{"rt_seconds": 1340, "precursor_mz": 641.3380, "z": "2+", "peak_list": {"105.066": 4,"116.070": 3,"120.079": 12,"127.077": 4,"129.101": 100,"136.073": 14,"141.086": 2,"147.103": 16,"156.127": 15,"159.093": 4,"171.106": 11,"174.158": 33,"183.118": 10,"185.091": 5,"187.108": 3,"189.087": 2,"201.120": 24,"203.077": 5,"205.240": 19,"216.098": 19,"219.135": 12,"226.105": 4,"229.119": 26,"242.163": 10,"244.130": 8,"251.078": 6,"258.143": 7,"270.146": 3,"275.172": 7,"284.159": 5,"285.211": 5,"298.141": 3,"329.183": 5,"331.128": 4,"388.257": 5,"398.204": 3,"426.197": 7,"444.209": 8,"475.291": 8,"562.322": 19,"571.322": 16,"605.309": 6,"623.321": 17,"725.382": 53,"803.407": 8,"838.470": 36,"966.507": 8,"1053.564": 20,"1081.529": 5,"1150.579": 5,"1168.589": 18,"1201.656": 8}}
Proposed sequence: IDSQIYSSLQK (99%)
Calculated monoisotopic mass: 1280.6612 Da; Error: +0.2 ppm; Order not shown by the fragments: S3-Q4, Q10-K11
Peak labels:
immonium Y: 136.07
internal-SQ: 216.10
b2: 229.12
y2-NH3: 258.14
y2: 275.17
b3-H2O: 298.14
internal-SQI: 329.18
internal-DSQ: 331.13
y3: 388.26
b4-H2O: 426.20
b4: 444.21
y4: 475.29
y5: 562.32
y6: 725.38
y7: 838.47
y9: 1053.56
y10-H2O: 1150.58
y10: 1168.59

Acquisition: Digestion was done with trypsin.